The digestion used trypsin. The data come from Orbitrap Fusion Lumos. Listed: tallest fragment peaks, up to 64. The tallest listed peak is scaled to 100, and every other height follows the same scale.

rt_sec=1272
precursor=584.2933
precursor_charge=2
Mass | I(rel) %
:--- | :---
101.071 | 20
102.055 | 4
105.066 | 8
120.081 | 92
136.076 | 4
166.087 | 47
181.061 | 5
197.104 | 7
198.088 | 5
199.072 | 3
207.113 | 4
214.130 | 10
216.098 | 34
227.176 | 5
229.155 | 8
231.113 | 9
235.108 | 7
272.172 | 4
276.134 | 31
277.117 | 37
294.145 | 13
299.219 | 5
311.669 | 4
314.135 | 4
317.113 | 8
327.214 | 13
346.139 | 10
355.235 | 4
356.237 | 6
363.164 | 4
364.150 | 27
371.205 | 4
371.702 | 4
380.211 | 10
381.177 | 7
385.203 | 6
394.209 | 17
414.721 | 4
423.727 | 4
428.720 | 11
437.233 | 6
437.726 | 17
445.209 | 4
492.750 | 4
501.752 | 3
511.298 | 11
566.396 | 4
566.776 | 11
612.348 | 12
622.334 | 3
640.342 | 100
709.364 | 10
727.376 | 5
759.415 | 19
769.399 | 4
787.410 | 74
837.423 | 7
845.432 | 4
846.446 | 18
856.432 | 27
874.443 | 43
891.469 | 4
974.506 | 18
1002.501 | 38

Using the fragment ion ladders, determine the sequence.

With m/z 584.2933 and charge 2+, the precursor has a neutral mass of 1166.572 Da.

Starting from water plus a proton (19.018), the y series reads from the C-terminus:
y1 166.087: +147.069 = F
y2 294.145: +128.058 = Q
y3 381.177: +87.032 = S
Remaining mass between the last y ion and MH+: 786.40 = residues left unassigned

b ladder as read from the N-terminus, with a proton (1.007) as the base:
b2 214.130: +213.123 = tentatively G + R, or N + V, order unknown
b3 327.214: +113.084 = L/I
b5 511.298: +184.084 = tentatively P + S, order unknown
b6 640.342: +129.044 = E
b7 787.410: +147.068 = F
b8 874.443: +87.033 = S
b9 1002.501: +128.058 = Q
How far from the last b ion to MH+ minus water? 147.07 = F

What the steps support is [213.123]L[184.084]EFSQF; they leave the rest open. L stands for leucine or isoleucine, which have the same mass.

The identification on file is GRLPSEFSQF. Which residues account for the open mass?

GR accounts for the 213.123 gap (calc. 213.123).
PS accounts for the 184.084 gap (calc. 184.085).
The whole peptide comes to 1166.572 Da, against 1166.572 measured.

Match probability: 99%
Ions assigned: b6 = 640.342; imm(F) = 120.081; b7 = 787.410; y1 = 166.087; b8 = 874.443; b9 = 1002.501; y2-NH3 = 277.117; internal SQ = 216.098; y2-H2O = 276.134; b8-H2O = 856.432; y3-NH3 = 364.150; imm(Q) = 101.071; a7 = 759.415; a8 = 846.446; a9 = 974.506; b8++ = 437.726; b7++ = 394.209; y2 = 294.145; b3 = 327.214; a6 = 612.348; b5 = 511.298; b8-H2O++ = 428.720; b2 = 214.130; y3 = 381.177; internal FS = 235.108; b2-NH3 = 197.104; b7-H2O++ = 385.203; internal SQ-H2O = 198.088; a3 = 299.219; b6-H2O++ = 311.669; b7-H2O = 769.399; internal FS-CO = 207.113; imm(E) = 102.055; y3-H2O = 363.164; b9-H2O++ = 492.750; internal PSE = 314.135; b6-H2O = 622.334; b9++ = 501.752